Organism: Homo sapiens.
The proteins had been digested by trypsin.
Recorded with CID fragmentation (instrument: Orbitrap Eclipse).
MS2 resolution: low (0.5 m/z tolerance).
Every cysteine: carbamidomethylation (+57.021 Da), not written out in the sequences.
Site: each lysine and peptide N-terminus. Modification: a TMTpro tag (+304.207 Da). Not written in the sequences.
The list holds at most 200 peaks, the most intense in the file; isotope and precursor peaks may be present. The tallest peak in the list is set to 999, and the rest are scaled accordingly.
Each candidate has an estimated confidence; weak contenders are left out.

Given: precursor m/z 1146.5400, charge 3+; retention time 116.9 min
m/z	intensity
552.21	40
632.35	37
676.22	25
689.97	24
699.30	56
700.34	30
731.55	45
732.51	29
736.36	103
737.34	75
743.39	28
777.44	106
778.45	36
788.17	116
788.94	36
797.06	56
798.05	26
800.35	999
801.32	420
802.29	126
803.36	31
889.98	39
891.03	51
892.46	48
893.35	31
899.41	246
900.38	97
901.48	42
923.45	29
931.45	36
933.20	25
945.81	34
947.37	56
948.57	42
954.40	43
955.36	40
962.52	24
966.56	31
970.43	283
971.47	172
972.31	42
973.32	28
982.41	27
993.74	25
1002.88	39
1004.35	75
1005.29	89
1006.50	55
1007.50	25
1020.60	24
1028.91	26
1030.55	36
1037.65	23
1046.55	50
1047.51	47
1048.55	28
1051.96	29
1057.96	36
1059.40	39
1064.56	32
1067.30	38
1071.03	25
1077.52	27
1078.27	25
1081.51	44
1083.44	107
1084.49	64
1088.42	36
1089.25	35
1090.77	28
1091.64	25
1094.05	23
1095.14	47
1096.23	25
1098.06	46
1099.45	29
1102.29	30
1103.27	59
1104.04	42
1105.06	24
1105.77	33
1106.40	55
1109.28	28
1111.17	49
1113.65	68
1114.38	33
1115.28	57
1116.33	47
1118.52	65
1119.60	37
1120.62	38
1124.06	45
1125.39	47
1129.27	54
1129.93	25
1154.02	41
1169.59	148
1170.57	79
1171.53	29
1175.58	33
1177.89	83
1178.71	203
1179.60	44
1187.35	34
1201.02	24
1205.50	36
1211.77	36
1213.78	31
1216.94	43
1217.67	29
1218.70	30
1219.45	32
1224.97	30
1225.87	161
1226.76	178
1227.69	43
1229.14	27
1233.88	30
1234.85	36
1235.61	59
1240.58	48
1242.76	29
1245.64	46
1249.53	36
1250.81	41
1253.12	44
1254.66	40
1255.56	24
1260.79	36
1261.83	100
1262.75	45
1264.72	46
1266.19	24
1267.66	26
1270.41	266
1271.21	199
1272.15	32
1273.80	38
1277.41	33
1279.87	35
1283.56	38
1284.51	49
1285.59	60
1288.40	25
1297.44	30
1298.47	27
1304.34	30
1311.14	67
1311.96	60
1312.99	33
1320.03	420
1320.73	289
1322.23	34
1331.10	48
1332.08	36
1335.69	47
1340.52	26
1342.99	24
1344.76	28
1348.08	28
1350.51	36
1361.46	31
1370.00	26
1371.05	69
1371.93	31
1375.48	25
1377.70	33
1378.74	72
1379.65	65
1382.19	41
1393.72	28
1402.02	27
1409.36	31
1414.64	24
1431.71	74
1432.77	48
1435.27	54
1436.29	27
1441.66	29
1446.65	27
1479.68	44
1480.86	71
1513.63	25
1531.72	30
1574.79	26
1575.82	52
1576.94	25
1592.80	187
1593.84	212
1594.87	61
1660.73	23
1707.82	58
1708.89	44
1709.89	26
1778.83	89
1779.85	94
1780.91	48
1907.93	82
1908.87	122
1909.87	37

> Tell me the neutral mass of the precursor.
3436.598 Da. Working: subtract the proton mass 1.00728 from the m/z, then multiply by 3.

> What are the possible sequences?
MDLIDLEDETIDAEVM(+15.99)NSLAVTM(+15.99)DDFR, probability 0.99

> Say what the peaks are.
552.21 is y4 | 699.30 is y5 | 800.35 is y6 | 899.41 is y7 | 970.43 is y8 | 1083.44 is y9 | 1431.71 is y12 | 777.44 is b4 | 892.46 is b5 | 1249.53 is b8 | 1479.68 is b10 | 1592.80 is b11 | 1707.82 is b12 | 1778.83 is b13 | 1907.93 is b14 | 1177.89 is b18^2 | 1270.41 is b20^2 | 1320.03 is b21^2 | 1225.87 is b19-18^2 | 700.34 is y5 M+1 | 778.45 is b4 M+1 | 801.32 is y6 M+1 | 893.35 is b5 M+1 | 900.38 is y7 M+1 | 971.47 is y8 M+1 | 1084.49 is y9 M+1 | 1432.77 is y12 M+1 | 1593.84 is b11 M+1 | 1708.89 is b12 M+1 | 1779.85 is b13 M+1

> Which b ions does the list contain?
b4, b5, b8, b10, b11, b12, b13, b14, b18, b20 and b21.

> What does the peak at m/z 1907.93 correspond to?
m/z 1907.93 represents b14, namely the first 14 residues (MDLIDLEDETIDAE), charge 1+.

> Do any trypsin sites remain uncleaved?
No.